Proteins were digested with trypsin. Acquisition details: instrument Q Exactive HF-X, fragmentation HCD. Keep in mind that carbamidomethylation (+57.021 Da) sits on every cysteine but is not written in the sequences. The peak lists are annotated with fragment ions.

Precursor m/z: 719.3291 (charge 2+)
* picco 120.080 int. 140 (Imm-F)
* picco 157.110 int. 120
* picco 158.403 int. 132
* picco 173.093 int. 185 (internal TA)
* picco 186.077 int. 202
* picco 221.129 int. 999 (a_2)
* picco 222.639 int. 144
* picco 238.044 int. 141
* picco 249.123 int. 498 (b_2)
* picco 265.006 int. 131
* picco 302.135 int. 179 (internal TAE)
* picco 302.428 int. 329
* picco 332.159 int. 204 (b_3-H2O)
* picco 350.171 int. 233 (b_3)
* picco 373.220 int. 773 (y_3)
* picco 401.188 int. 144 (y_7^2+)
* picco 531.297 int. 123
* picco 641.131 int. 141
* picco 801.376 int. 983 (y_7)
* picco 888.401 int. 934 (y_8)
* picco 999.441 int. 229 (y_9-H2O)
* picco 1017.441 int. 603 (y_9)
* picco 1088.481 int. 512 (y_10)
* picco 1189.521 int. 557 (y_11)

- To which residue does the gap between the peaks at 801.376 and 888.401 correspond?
  The residue mass of serine (S) is 87.032, which matches the gap of 87.025.

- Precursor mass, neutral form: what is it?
  Using (m/z − 1.00728) × 2, the mass is 1436.644 Da.

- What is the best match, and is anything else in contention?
  TFTAESPSEDPTR [0.99]

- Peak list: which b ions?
  b2 and b3.

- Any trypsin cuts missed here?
  No, none.

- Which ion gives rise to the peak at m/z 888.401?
  Ion: y_8. m/z: 888.401. Corresponds to the last 8 residues (SPSEDPTR), charge 1+.

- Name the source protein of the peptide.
  Coagulation factor XI (F11, P03951), residues 60 to 72.